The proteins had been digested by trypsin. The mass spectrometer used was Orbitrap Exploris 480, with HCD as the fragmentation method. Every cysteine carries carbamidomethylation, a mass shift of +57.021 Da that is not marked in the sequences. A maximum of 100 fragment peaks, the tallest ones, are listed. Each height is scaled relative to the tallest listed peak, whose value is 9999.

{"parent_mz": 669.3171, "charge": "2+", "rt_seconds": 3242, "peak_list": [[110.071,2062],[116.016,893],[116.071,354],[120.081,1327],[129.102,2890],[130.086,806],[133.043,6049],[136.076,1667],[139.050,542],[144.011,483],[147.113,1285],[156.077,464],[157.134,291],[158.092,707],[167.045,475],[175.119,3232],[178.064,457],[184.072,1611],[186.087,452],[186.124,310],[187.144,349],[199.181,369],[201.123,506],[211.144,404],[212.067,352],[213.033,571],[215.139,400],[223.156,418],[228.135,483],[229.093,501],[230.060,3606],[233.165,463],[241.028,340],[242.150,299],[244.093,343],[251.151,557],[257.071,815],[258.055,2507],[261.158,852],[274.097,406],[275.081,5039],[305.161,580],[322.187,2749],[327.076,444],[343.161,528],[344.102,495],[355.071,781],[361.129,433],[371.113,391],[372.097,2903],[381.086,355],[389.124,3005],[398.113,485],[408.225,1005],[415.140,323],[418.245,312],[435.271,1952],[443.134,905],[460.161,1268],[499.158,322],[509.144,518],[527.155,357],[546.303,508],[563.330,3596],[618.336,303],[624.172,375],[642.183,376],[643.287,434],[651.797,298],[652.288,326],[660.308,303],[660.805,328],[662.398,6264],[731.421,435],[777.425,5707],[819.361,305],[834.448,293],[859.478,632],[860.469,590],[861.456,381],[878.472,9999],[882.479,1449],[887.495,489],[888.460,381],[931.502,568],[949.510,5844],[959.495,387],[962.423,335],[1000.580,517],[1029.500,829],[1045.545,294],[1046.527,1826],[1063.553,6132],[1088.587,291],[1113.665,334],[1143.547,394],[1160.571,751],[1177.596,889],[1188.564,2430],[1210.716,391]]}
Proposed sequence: CNNATDVQIFR [99%]
Precursor error: +0.2 ppm | Neutral mass: 1336.620 Da | Stretches of unproven order: none
Ion assignments: y1 175.119, y2 322.187, y3 435.271, y4 563.330, y5 662.398, y6 777.425, y7 878.472, y8 949.510, y9 1063.553, y10 1177.596, b2 275.081, b3 389.124, b4 460.161, y1-NH3 158.092, y2-NH3 305.161, y3-NH3 418.245, y4-NH3 546.303, y7-H2O 860.469, y8-H2O 931.502, y9-H2O 1045.545, y9-NH3 1046.527, y10-NH3 1160.571, b2-H2O 257.071, b2-NH3 258.055, b3-H2O 371.113, b3-NH3 372.097, b4-NH3 443.134, a1 133.043, a3 361.129, prec-H2O²⁺ 660.308, prec-NH3²⁺ 660.805, int(NA) 186.087, int(VQ) 228.135, int(NN) 229.093, int(IF-CO) 233.165, int(QI) 242.150, int(IF) 261.158, int(DVQ) 343.161, imm(F) 120.081